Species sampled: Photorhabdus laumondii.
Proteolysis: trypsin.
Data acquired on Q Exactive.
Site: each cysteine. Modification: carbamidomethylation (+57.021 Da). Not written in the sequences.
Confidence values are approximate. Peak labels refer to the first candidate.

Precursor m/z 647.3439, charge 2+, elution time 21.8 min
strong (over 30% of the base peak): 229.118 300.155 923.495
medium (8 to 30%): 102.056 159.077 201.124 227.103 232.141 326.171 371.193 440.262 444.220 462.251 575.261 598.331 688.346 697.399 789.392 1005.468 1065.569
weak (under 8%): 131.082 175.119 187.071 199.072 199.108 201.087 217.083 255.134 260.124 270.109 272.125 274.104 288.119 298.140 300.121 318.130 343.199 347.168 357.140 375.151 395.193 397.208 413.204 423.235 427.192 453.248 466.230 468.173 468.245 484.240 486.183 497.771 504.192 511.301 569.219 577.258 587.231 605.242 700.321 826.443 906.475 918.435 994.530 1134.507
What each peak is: imm(E) 102.056, y_1 175.119, internal-PE-CO 199.108, internal-EA 201.087, a_2 201.124, internal-PE 227.103, b_2 229.118, internal-EAA 272.125, internal-APE 298.140, b_3 300.155, internal-PEV 326.171, a_4 343.199, b_4 371.193, internal-APEV 397.208, internal-PEVS 413.204, y_4-NH3 423.235, y_4 440.262, y_9-H2O++ 453.248, y_9++ 462.251, b_5 468.245, internal-PEVSA 484.240, y_10++ 497.771, y_5 511.301, y_6 598.331, y_7 697.399, y_8 826.443, y_9-NH3 906.475, y_9 923.495, y_10 994.530, y_11 1065.569
First choice: VEAAPEVSAPPAR (confidence 0.99)
PTMs: none; Bonds covered: 9 of 12
Another precursor seems to contribute: TGESETIMPDGR (2+), giving b_2 159.077, y_2 232.141, b_3 288.119, y_3 347.168, b_4 375.151, y_4 444.220, b_5 504.192, y_5 575.261, b_6 605.242, y_6 688.346, y_7 789.392, y_8 918.435, y_9 1005.468, y_10 1134.507